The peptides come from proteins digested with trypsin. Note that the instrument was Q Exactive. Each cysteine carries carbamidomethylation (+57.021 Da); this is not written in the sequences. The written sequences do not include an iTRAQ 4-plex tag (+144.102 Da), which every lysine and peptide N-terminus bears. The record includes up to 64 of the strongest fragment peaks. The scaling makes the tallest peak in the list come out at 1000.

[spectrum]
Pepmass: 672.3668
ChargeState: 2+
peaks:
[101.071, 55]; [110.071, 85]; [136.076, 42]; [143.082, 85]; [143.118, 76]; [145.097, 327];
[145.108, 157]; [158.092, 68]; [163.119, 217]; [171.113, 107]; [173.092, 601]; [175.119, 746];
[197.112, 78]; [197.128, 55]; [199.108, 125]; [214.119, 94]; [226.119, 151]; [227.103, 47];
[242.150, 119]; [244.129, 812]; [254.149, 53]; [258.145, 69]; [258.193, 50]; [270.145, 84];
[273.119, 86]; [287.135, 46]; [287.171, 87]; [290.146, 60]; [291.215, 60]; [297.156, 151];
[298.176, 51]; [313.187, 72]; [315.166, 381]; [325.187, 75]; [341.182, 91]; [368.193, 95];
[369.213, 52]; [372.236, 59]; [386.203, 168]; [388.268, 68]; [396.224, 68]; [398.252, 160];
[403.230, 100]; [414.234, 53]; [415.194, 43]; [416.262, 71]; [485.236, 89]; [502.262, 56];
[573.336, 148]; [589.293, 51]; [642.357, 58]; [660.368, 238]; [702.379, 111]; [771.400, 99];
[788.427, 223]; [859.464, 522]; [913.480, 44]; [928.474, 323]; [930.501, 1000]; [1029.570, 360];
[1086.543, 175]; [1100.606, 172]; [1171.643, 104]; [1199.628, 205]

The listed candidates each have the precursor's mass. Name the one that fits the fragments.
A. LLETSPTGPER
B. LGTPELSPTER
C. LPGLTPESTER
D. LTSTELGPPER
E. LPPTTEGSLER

Final answer: B, LGTPELSPTER. The number of matched b and y ions is 3 for A, 9 for B, 3 for C, 3 for D and 3 for E.

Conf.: 0.99
Fragment assignments: y_1 = 175.12 | y_8 = 928.47 | y_10 = 1086.54 | b_3-18 = 398.25 | intact tag = 145.11 | y_6 = 702.38 | y_4-17 = 485.24 | b_3 = 416.26 | y_1-17 = 158.09 | a_3 = 388.27 | b_5 = 642.36 | y_4 = 502.26 | y_5 = 589.29 | b_1 = 258.19 | y_2-17 = 287.14